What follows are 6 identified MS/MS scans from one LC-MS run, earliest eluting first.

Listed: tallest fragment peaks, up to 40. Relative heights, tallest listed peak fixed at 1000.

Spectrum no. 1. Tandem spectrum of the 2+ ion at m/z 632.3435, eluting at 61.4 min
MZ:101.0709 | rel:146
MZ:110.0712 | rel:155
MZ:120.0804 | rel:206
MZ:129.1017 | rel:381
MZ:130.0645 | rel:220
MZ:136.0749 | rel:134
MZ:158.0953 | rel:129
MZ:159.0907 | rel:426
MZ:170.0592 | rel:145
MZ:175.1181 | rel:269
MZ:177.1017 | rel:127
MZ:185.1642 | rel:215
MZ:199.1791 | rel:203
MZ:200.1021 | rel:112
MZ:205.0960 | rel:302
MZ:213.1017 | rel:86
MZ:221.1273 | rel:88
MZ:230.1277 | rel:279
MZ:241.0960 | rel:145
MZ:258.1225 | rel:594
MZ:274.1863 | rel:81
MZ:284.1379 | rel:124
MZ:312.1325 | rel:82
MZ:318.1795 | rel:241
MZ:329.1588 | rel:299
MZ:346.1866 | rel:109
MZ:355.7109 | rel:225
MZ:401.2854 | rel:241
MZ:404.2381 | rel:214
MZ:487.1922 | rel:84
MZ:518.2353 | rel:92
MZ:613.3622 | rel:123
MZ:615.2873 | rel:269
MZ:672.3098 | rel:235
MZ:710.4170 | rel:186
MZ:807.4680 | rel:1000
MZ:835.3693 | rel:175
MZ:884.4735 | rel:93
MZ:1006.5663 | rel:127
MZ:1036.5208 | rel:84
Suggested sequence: WAAQPPPDLLR, probability 0.99
Calculated mass: 1262.6772 Da
Explained intensity: 50%
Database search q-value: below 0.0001
Fragment annotation: 807.4680 = y7, 258.1225 = b2, 159.0907 = imm. W, 329.1588 = b3, 230.1277 = a2, 175.1181 = y1, 401.2854 = y3, 355.7109 = y6^2, 404.2381 = y7^2, 710.4170 = y6, 101.0709 = imm. Q, 1006.5663 = y9, 613.3622 = y5, 200.1021 = int. AQ

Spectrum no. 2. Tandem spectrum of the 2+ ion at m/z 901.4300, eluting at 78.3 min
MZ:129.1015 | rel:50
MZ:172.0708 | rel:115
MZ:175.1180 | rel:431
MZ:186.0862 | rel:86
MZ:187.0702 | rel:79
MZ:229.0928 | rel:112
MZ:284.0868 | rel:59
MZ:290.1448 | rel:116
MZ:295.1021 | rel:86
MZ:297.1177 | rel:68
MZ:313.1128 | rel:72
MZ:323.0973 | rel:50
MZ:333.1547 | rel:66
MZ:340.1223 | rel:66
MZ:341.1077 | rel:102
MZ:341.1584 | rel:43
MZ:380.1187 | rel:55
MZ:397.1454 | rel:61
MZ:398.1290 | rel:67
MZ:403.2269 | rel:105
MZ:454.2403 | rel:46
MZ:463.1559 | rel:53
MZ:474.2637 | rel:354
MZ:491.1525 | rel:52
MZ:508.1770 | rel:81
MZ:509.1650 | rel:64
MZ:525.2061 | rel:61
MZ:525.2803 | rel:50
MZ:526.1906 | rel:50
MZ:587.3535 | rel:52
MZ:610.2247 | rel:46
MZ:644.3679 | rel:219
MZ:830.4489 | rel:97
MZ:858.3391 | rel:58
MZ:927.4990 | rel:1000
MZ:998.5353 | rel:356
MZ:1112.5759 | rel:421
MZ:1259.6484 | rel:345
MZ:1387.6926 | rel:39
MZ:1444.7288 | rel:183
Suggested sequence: GNGEGQFNAPWGIAIDR, probability 0.99
Calculated mass: 1800.8543 Da
Explained intensity: 87%
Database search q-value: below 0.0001
Fragment annotation: 927.4990 = y8, 175.1180 = y1, 1112.5759 = y10, 998.5353 = y9, 474.2637 = y4, 1259.6484 = y11, 644.3679 = y6, 1444.7288 = y13, 290.1448 = y2, 172.0708 = b2, 229.0928 = b3, 403.2269 = y3, 341.1077 = b4-NH3, 830.4489 = y7, 186.0862 = int. GQ, 187.0702 = int. GE, 398.1290 = b5-NH3, 333.1547 = int. GQF, 340.1223 = b4-H2O, 397.1454 = b5-H2O, 525.2061 = b6-H2O, 858.3391 = b9-NH3, 587.3535 = y5, 526.1906 = b6-NH3, 525.2803 = int. PWGIA, 454.2403 = int. PWGI, 341.1584 = int. PWG, 1387.6926 = y12

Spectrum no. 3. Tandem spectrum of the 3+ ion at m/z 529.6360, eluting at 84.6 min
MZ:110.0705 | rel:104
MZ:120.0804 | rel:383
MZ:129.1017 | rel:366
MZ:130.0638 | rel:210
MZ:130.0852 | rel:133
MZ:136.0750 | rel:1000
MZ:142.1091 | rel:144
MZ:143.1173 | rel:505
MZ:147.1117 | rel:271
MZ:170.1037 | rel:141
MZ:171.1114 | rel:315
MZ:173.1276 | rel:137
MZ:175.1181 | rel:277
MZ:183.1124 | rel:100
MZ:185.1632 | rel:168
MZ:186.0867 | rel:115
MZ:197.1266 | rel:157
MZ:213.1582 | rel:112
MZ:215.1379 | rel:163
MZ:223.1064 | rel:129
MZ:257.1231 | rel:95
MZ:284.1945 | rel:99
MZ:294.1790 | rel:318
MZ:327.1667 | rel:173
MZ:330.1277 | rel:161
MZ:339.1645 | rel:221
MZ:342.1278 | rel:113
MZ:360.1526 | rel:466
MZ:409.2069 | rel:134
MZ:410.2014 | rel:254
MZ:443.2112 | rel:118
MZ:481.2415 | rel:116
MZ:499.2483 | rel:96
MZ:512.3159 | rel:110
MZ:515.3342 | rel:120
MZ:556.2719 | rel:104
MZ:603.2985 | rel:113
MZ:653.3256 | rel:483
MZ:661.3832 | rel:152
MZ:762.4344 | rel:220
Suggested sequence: AVIVDDVLTSGGSLLK, probability 0.90
Calculated mass: 1585.8927 Da
Explained intensity: 24%
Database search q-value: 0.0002
Fragment annotation: 143.1173 = a2, 129.1017 = y1-H2O, 171.1114 = b2, 147.1117 = y1, 762.4344 = y8, 661.3832 = y7, 130.0852 = y1-NH3, 284.1945 = b3

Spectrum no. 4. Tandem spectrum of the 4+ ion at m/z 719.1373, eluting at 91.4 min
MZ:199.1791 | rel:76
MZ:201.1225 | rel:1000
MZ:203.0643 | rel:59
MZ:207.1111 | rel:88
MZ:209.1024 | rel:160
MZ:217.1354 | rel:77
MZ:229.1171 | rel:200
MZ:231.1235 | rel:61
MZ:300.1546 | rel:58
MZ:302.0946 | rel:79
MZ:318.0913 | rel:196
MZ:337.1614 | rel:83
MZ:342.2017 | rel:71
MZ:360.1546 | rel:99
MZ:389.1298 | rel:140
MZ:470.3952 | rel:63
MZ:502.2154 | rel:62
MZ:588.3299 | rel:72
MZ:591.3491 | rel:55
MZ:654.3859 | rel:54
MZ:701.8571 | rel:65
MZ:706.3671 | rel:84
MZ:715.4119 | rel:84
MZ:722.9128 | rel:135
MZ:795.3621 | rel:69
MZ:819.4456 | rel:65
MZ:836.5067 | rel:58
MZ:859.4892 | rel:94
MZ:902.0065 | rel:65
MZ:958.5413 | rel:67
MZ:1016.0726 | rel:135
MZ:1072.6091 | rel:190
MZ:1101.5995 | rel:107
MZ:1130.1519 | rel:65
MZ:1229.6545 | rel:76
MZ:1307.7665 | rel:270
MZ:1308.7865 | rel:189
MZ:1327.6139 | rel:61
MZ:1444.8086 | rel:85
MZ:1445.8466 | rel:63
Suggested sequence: DLSDDALLDLMVKHPDLIQRPIVEK, probability 0.90
Calculated mass: 2872.5368 Da
Explained intensity: 64%
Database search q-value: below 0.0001
Fragment annotation: 201.1225 = a2, 1307.7665 = y11, 229.1171 = b2, 318.0913 = int. SDD, 1072.6091 = y18^2, 389.1298 = int. SDDA, 722.9128 = y12^2, 1016.0726 = y17^2, 360.1546 = int. DLM, 1444.8086 = y12, 706.3671 = b13-H2O^2, 715.4119 = y18^3, 302.0946 = int. DDA, 342.2017 = int. LLD, 902.0065 = y15^2, 203.0643 = int. SD, 300.1546 = int. DAL, 836.5067 = y14^2, 654.3859 = y11^2

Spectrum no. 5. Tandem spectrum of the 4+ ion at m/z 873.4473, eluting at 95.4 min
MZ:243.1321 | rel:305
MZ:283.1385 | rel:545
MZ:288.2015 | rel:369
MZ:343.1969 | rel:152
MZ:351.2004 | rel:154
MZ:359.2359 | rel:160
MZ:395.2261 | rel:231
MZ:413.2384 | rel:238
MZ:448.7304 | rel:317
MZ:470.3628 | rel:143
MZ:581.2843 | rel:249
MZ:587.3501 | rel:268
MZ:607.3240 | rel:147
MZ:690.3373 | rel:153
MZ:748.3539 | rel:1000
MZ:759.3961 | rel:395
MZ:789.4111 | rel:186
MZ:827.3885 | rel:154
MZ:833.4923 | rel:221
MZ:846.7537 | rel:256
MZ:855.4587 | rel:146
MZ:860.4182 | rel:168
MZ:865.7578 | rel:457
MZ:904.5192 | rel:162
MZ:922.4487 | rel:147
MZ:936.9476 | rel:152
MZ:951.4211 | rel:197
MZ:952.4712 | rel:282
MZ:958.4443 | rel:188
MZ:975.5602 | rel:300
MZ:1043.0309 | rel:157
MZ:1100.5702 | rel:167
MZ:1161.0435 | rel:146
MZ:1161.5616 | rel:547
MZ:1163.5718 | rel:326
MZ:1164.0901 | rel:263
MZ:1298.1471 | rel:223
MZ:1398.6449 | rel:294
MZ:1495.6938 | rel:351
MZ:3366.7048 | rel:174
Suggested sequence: ELLGLAEGIGPDGALLVRPSSAFDDTHGDAVEIR, probability 0.90
Calculated mass: 3489.7740 Da
Explained intensity: 37%
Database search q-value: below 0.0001
Fragment annotation: 865.7578 = y25^3, 759.3961 = y7, 288.2015 = y2, 1163.5718 = y22^2, 448.7304 = y8^2, 243.1321 = b2, 587.3501 = y5, 846.7537 = y24^3, 413.2384 = b4, 395.2261 = b4-H2O, 1298.1471 = b26^2, 1043.0309 = y19^2, 936.9476 = y17^2, 922.4487 = y27^3

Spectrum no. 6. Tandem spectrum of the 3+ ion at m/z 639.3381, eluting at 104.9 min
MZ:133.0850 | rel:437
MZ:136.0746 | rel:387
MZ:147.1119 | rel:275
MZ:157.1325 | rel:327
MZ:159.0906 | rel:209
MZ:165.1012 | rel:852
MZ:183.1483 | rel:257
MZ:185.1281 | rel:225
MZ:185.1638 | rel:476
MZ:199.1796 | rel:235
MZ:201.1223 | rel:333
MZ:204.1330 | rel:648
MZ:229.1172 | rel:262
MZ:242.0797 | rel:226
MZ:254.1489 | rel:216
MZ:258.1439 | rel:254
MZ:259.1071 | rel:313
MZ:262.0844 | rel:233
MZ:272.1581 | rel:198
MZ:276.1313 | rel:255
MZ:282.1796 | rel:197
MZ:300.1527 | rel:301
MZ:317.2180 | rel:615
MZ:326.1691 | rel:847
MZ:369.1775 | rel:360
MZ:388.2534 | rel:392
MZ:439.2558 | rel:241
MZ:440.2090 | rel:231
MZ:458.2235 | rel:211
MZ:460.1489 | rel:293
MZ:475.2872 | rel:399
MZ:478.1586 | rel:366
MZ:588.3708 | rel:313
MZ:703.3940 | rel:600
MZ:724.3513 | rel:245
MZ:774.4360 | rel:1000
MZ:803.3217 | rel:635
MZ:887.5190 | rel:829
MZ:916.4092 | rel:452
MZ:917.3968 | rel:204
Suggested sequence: TC[+57.0215]SEPIDLILADLSALGK, probability 0.99
Calculated mass: 1914.9972 Da
Explained intensity: 65%
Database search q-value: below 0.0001
Fragment annotation: 774.4360 = y8, 326.1691 = int. PID, 887.5190 = y9, 204.1330 = y2, 803.3217 = b7, 317.2180 = y3, 703.3940 = y7, 916.4092 = b8, 475.2872 = y5, 388.2534 = y4, 478.1586 = b4, 201.1223 = int. LS, 157.1325 = int. LA-CO, 588.3708 = y6, 300.1527 = int. LAD, 460.1489 = b4-H2O, 147.1119 = y1, 229.1172 = int. ID, 439.2558 = int. PIDL, 262.0844 = b2, 185.1281 = int. LA, 254.1489 = int. LSA-H2O, 272.1581 = int. LSA

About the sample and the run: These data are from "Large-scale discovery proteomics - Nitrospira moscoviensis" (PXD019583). This one is from Nitrospira moscoviensis. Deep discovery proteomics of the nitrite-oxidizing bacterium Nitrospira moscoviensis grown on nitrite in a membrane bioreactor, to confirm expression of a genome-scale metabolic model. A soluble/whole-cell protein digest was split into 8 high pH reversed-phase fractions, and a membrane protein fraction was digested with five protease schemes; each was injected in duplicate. Sample details: run type: fraction series; strain: M-1; genome: NZ_CP011801.1; material: cells; medium: NOB mineral salts medium with nitrite; setting: membrane bioreactor, steady state; extract: soluble protein fraction, high pH reversed-phase fractionated; fraction: high pH fraction 6. Enzymatic digestion was performed using trypsin. Data were collected on Q Exactive.